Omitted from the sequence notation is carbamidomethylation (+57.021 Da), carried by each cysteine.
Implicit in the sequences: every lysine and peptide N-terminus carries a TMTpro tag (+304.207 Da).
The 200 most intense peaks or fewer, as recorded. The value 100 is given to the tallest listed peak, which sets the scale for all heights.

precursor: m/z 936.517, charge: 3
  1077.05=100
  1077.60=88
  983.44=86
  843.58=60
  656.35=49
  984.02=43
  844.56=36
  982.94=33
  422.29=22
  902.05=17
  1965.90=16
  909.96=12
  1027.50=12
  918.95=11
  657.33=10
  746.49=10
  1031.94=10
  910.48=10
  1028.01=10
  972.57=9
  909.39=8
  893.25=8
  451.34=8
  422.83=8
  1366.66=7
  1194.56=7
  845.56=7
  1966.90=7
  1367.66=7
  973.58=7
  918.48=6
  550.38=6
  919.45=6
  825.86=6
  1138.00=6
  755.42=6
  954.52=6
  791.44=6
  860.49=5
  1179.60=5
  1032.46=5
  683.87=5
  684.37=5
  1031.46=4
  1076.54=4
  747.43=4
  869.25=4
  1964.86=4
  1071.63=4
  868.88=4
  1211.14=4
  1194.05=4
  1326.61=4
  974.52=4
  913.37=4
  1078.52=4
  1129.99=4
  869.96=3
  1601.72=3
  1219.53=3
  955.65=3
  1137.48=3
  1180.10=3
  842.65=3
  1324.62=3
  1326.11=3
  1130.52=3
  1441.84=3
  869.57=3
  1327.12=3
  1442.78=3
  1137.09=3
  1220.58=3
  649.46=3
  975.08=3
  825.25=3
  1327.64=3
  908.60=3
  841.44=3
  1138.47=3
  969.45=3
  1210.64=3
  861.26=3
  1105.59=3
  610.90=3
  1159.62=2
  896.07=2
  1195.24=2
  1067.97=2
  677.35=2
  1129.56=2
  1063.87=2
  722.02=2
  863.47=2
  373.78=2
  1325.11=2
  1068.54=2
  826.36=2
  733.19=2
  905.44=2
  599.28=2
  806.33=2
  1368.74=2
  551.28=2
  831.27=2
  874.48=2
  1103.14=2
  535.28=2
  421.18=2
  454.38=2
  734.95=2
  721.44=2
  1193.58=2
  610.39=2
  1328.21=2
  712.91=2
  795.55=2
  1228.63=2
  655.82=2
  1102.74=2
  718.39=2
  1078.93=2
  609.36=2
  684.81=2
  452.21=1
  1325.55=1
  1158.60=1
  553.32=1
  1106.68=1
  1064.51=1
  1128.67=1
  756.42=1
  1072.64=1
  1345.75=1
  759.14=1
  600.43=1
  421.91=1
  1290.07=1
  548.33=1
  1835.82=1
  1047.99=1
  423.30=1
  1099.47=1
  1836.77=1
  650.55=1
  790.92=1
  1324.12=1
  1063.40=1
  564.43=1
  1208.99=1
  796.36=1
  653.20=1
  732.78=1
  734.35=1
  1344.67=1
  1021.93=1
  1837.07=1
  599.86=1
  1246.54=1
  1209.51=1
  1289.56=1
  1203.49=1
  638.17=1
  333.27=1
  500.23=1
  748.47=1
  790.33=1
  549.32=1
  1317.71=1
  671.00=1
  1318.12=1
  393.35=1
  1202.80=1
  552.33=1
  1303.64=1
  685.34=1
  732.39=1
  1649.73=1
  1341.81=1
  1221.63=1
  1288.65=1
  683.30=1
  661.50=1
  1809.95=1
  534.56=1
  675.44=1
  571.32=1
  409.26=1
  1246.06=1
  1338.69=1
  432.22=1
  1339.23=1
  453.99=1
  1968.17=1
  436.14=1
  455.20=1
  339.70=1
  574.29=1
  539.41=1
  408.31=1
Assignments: 1077.60 a6, 983.44 b13(2+), 843.58 y5, 844.56 y5 M+1, 422.29 y5(2+), 918.95 b12(2+), 746.49 y4, 1031.94 b14(2+), 972.57 y6, 909.39 b12-H2O(2+), 451.34 y1, 1366.66 b8, 1367.66 b8 M+1, 973.58 y6 M+1, 550.38 y2, 683.87 b8(2+), 747.43 y4 M+1, 1071.63 y7, 868.88 b11(2+), 1219.53 b7, 1441.84 y10, 1442.78 y10 M+1, 1220.58 b7 M+1, 908.60 y13(2+), 1105.59 b6, 677.35 b3, 1129.56 b16(2+), 373.78 y4(2+), 806.33 b4, 551.28 y2 M+1, 452.21 y1 M+1, 1106.68 b6 M+1, 1072.64 y7 M+1
Putative IDs:
1) RTDEWINFPWSVEPPVVK - 99%
Modified residues: only the fixed ones | Calculated mass: 2806.5303 Da | Intensity explained: 40% | Backbone bonds with an ion: 12 of 17 | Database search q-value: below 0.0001 | Protein match: Xanthine-guanine phosphoribosyltransferase (KY5_4219, A0A291QCL4) | Location: 140-157 | Species: Streptomyces formicae | Measured neutral mass: 2806.529 Da

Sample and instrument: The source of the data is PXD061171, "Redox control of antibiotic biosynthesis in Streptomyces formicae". The sample is from Streptomyces formicae. Experimental condition: material: whole-cell biomass; medium: SFM agar; time: 5 days growth. Protease used: trypsin. Acquired on Orbitrap Eclipse with CID. The fragment scans are low resolution (about ±0.5 m/z).